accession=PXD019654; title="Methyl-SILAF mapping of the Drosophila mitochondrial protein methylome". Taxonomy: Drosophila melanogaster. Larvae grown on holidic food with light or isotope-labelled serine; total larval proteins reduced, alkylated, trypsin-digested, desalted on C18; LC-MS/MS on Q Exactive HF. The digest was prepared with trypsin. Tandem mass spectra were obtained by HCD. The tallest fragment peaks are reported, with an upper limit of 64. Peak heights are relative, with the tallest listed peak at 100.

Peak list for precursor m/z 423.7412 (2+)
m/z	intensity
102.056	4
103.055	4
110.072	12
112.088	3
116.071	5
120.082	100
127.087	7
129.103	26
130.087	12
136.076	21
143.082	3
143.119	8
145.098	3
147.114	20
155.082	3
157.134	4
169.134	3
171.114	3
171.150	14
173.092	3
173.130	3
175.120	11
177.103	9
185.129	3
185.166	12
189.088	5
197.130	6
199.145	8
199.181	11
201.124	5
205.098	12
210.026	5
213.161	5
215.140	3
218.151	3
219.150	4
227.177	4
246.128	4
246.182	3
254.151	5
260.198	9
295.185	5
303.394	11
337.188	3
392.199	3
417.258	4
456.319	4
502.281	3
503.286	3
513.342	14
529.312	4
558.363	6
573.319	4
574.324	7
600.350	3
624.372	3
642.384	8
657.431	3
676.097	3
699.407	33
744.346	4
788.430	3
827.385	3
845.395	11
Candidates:
1) FGEGPVLK [secure]
Mods: none | Chemical formula: C40H63N9O11 | Explained intensity: 56% | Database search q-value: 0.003 | Protein: Acetyl-coenzyme A synthetase (AcCoAS, Q9VP61)
Peak labels: {"102.06": "Imm-E", "120.08": "Imm-F", "127.09": "GP-CO internal", "129.10": "y1-H2O+", "130.09": "y1-NH3+", "147.11": "y1+", "155.08": "GP internal", "169.13": "PV-CO internal", "177.10": "a2+", "185.17": "VL-CO internal", "197.13": "PV internal", "205.10": "b2+", "213.16": "VL internal", "254.15": "GPV internal", "260.20": "y2+", "456.32": "y4+", "513.34": "y5+", "624.37": "y6-H2O+", "642.38": "y6+", "699.41": "y7+"}